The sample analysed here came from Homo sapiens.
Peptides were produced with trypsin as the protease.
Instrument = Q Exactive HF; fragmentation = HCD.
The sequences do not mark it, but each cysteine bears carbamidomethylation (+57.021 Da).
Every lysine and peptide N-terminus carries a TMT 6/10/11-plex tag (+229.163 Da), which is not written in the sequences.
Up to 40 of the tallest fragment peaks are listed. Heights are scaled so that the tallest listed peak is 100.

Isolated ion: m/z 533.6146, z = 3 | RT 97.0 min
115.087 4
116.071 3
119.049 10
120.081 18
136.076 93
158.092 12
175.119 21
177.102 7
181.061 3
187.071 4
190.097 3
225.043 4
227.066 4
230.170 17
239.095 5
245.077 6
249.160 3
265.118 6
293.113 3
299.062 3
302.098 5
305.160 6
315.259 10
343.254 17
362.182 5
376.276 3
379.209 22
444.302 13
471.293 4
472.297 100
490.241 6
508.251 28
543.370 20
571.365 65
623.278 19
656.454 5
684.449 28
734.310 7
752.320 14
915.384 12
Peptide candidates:
1. IEVLYEDEGFR (confidence 99%)
Modifications: only the fixed ones
Molecular formula: C70[13C]4H112N15[15N]O23
Calculated monoisotopic mass: 1597.8191 Da
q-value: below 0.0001
Protein match: 26S proteasome non-ATPase regulatory subunit 1 (PSMD1, Q99460)
Position in protein: 45-55
Taxon: Homo sapiens
Stretches of unproven order: G9-F10
Fragment assignments: 120.081: immonium F, 136.076: immonium Y, 158.092: y1-NH3, 175.119: y1, 187.071: EG internal, 227.066: ED-H2O internal, 230.170: cleaved tag, 245.077: ED internal, 265.118: YE-CO internal, 293.113: YE internal, 302.098: DEG internal, 305.160: y2-NH3, 315.259: a1, 343.254: b1, 362.182: y3-NH3, 379.209: y3, 444.302: a2, 472.297: b2, 490.241: y4-H2O, 508.251: y4, 543.370: a3, 571.365: b3, 623.278: y5, 656.454: a4, 684.449: b4, 734.310: y6-H2O, 752.320: y6, 915.384: y7